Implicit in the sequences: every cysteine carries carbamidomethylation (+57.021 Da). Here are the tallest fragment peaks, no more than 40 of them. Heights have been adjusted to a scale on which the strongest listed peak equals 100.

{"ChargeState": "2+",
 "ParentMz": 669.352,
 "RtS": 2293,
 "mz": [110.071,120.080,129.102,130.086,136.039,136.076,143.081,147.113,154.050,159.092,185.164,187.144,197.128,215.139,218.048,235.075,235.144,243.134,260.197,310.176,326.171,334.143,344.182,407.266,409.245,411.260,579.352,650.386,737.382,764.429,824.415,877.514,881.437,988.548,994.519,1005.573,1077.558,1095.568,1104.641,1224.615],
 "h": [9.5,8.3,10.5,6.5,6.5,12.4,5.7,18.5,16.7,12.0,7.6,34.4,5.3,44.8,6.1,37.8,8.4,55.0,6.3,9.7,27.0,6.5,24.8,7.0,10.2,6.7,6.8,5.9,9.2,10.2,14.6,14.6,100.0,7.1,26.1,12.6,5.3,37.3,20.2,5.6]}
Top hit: LETIGSTNDFLK, 0.99
Mods: none
Calculated monoisotopic mass: 1336.6874 Da
Matched intensity: 60%
Bonds covered: 9 of 11
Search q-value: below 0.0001
Observed mass: 1336.689 Da
Residues the ladder does not order: T7-D9
Ions assigned: y(1) at 147.113, y(2) at 260.197, y(3) at 407.266, y(6) at 737.382, y(7) at 824.415, y(8) at 881.437, y(9) at 994.519, y(10) at 1095.568, y(11) at 1224.615, b(2) at 243.134, b(3) at 344.182, y(1)-H2O at 129.102, y(1)-NH3 at 130.086, y(10)-H2O at 1077.558, b(3)-H2O at 326.171, a(2) at 215.139, immonium F at 120.080

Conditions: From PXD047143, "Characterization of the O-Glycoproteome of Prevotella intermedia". Organism: Prevotella intermedia ATCC 25611 = DSM 20706. The protease here was trypsin. Tandem mass spectra were obtained on Orbitrap Fusion Lumos.